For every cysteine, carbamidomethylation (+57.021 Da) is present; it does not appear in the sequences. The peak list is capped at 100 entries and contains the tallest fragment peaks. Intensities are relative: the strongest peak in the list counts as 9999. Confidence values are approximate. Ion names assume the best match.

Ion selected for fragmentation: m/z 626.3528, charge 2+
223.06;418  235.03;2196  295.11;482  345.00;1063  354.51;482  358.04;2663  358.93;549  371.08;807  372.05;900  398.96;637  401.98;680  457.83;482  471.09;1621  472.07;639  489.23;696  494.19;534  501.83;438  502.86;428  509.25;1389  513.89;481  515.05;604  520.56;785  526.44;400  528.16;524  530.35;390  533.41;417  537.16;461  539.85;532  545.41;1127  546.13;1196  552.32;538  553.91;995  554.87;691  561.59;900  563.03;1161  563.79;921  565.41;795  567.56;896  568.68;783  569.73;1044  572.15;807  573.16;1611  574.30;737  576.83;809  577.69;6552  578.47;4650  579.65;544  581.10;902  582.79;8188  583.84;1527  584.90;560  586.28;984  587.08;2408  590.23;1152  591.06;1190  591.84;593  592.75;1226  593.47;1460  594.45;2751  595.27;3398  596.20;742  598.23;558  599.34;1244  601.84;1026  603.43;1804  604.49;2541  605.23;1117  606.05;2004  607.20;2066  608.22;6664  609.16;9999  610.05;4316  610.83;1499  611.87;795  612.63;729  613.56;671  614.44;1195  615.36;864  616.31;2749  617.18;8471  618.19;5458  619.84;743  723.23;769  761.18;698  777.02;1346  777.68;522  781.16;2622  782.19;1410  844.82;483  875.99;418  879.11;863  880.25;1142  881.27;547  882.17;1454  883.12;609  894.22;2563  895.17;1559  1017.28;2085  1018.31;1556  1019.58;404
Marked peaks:
| m/z | ion |
|---|---|
| 358.04 | y3 |
| 781.16 | y7 |
| 880.25 | y8 |
| 1017.28 | y9 |
| 509.25 | y9^2 |
| 577.69 | y10^2 |
| 235.03 | b2 |
| 372.05 | b3 |
| 471.09 | b4 |
| 894.22 | b8 |
| 617.18 | precursor-H2O^2 |
| 358.93 | y3 iso1 |
| 472.07 | b4 iso1 |
| 782.19 | y7 iso1 |
| 881.27 | y8 iso1 |
| 895.17 | b8 iso1 |
| 1018.31 | y9 iso1 |
Assignment: PHHVPNIVPNK (0.90)
PTMs: none
Chemical formula: C57H90N18O14
Monoisotopic mass: 1250.6884 Da
Precursor mass error: +2.1 ppm
Matched intensity: 25%
Neutral mass: 1250.691 Da

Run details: The peptides come from proteins digested with trypsin. These are CID spectra. Fragment m/z values are accurate only to about 0.5.